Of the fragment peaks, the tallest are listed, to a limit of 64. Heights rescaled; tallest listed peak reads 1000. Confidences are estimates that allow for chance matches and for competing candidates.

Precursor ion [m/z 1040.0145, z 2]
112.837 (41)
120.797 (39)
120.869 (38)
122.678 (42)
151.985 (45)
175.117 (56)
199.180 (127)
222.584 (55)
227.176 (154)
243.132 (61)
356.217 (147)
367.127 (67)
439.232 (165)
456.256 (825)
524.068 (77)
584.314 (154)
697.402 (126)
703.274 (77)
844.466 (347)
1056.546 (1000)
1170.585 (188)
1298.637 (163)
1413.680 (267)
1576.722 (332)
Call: LLEFYDQNPDFIQPPSR
Reliability: 99%
Modifications: none | Elemental formula: C96H139N23O29 | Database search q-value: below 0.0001 | Source protein: Methionine--tRNA ligase (metG, P67578) | Residues: 181-197 | Organism: Staphylococcus aureus | Residues whose order the peaks leave open: P9-D10, P14-S16
Peak identities: y1 175.117 | a2 199.180 | b2 227.176 | internal LE 243.132 | b3 356.217 | y4-NH3 439.232 | y4 456.256 | y5 584.314 | y6 697.402 | y7 844.466 | y9 1056.546 | y10 1170.585 | y11 1298.637 | y12 1413.680 | y13 1576.722

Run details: This sample is of Staphylococcus aureus origin. Cleaved with trypsin. Instrument | Orbitrap Fusion Lumos.